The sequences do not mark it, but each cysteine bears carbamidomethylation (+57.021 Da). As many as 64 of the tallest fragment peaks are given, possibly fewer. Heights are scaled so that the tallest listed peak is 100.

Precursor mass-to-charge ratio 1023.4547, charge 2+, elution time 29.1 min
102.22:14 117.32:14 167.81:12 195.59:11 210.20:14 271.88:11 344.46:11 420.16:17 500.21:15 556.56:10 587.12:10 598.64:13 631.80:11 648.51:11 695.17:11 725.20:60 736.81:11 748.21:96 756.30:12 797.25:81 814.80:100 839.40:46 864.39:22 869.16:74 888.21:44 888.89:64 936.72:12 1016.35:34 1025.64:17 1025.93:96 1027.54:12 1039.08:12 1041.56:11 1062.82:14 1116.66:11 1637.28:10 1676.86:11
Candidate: no reliable match
Measured neutral mass: 2044.895 Da

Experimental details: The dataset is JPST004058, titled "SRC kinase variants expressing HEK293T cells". Species sampled: Homo sapiens. Proteolytic enzyme: trypsin.